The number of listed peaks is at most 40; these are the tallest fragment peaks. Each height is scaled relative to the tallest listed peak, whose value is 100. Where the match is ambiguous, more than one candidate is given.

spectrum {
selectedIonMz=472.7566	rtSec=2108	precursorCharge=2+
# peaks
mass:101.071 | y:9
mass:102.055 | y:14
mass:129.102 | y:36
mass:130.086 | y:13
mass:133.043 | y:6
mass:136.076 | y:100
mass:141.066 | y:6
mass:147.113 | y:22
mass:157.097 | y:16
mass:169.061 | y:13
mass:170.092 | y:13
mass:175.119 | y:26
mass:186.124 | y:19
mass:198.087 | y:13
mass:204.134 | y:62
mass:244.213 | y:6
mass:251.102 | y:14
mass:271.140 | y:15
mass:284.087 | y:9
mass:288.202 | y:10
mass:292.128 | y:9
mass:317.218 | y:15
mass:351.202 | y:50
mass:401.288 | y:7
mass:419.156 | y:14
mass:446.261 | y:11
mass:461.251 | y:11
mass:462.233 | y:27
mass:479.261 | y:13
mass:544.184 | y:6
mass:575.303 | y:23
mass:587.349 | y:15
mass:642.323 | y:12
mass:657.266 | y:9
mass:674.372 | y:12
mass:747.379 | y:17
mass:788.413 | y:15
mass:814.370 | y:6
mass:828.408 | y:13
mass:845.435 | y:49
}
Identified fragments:
| m/z | ion |
|---|---|
| 147.113 | y1 |
| 204.134 | y2 |
| 317.218 | y3 |
| 446.261 | y4 |
| 575.303 | y5 |
| 674.372 | y6 |
| 788.413 | y7 |
| 845.435 | y8 |
| 157.097 | b2 |
| 271.140 | b3 |
| 130.086 | y1-NH3 |
| 186.124 | y2-H2O |
| 828.408 | y8-NH3 |
| 129.102 | a2 |
| 102.055 | Imm-E |
Proposed sequence: VGNVEELGK
Certainty: 0.99
Modified residues: none; Molecular formula: C40H69N11O15; Intensity explained: 44%; Bond coverage: 8 of 8; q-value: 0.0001; Source protein: Galactokinase, putative (EHI_094100, C4LYJ7); Species: Entamoeba histolytica; Measured neutral mass: 943.499 Da
Probable second peptide in the scan: EGDYQFGK, charge 2, m/z 472.21; its peaks: y3 351.202, y4 479.261, y5 642.323, y7 814.370

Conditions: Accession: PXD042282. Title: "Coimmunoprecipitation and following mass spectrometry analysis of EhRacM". Species sampled: Entamoeba histolytica HM-1:IMSS. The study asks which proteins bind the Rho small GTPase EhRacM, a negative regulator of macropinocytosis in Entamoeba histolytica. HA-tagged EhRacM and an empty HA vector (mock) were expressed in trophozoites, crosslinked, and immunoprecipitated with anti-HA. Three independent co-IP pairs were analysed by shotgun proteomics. Recorded for this sample: strain: HM-1:IMSS; material: trophozoites; genotype: empty vector (pEhEx-HA mock); treatment: DSP crosslinking; medium: BIS medium; extract: anti-HA co-immunoprecipitation eluate. Enzymatic digestion was performed using trypsin. Instrument = Orbitrap Fusion Lumos.